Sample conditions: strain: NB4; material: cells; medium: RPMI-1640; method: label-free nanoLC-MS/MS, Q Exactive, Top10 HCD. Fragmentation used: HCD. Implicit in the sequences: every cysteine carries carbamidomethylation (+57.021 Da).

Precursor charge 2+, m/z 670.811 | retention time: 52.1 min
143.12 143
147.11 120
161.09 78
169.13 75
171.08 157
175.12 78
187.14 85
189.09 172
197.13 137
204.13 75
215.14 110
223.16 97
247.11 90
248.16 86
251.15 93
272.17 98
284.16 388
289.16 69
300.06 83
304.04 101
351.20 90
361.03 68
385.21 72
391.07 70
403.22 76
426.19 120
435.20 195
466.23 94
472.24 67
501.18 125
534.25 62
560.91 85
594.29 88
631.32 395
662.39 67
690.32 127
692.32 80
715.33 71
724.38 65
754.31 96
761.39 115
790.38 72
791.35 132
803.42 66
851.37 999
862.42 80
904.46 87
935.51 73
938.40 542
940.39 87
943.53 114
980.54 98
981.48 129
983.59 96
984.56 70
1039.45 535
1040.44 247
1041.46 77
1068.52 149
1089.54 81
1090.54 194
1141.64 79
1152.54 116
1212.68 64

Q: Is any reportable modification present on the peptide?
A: The answer is no.

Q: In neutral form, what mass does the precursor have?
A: (m/z − 1.00728) × 2 = 1339.607 Da.

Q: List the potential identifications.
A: STLTSPCQDFGK (confidence 99%)

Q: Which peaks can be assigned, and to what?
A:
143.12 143 ?
147.11 120 y1
161.09 78 a2
169.13 75 ?
171.08 157 b2-H2O
175.12 78 ?
187.14 85 int TL-CO
189.09 172 b2
197.13 137 int TL-H2O
204.13 75 y2
215.14 110 int TL
223.16 97 ?
247.11 90 ?
248.16 86 ?
251.15 93 ?
272.17 98 ?
284.16 388 b3-H2O
289.16 69 ?
300.06 83 ?
304.04 101 ?
351.20 90 y3
361.03 68 ?
385.21 72 b4-H2O
391.07 70 ?
403.22 76 b4
426.19 120 y7^2+
435.20 195 ?
466.23 94 y4
472.24 67 b5-H2O
501.18 125 int PCQD
534.25 62 ?
560.91 85 ?
594.29 88 y5
631.32 395 ?
662.39 67 ?
690.32 127 ?
692.32 80 ?
715.33 71 ?
724.38 65 ?
754.31 96 ?
761.39 115 ?
790.38 72 ?
791.35 132 ?
803.42 66 ?
851.37 999 y7
862.42 80 ?
904.46 87 ?
935.51 73 ?
938.40 542 y8
940.39 87 ?
943.53 114 ?
980.54 98 ?
981.48 129 ?
983.59 96 ?
984.56 70 ?
1039.45 535 y9
1040.44 247 ?
1041.46 77 ?
1068.52 149 ?
1089.54 81 ?
1090.54 194 ?
1141.64 79 ?
1152.54 116 y10
1212.68 64 ?

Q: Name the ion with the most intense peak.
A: m/z 851.37 is due to y7, that is, the last 7 residues (PCQDFGK), charge 1+.